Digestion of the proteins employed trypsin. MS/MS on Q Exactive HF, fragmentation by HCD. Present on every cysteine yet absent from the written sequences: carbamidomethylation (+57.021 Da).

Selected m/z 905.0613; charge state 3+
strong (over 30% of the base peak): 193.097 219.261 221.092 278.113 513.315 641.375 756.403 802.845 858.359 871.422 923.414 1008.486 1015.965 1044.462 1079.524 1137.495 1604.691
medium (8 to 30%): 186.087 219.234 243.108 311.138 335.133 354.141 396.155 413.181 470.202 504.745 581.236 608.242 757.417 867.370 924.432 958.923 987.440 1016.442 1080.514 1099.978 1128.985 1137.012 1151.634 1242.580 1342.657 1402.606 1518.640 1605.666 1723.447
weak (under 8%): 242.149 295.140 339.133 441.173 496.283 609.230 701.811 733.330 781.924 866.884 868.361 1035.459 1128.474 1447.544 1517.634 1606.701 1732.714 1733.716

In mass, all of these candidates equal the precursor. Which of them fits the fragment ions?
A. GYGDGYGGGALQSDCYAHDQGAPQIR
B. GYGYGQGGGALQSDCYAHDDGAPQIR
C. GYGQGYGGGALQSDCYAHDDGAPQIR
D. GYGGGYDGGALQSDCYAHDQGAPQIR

B fits best. Matches (b and y ions) = 4 for A, 25 for B, 23 for C and 5 for D.

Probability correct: 99%
Ions assigned:
int. GQ 186.087
a2 193.097
b2 221.092
int. LQ 242.149
int. GQG 243.108
b3 278.113
a4 413.181
b4 441.173
y4-NH3 496.283
y9 2+ 504.745
y4 513.315
b6-H2O 608.242
b6-NH3 609.230
y6 641.375
y12 2+ 701.811
y7 756.403
y14 2+ 802.845
y15-NH3 2+ 858.359
y15 2+ 866.884
b10 868.361
y8 871.422
y16 2+ 923.414
y17 2+ 958.923
y18 2+ 987.440
y9 1008.486
y19 2+ 1015.965
y20-H2O 2+ 1035.459
y20 2+ 1044.462
y10 1079.524
y21-NH3 2+ 1099.978
y22-NH3 2+ 1128.474
y22 2+ 1137.012
y11 1242.580
y12 1402.606
y13 1517.634
y14 1604.691
y15 1732.714
y15 13C 1733.716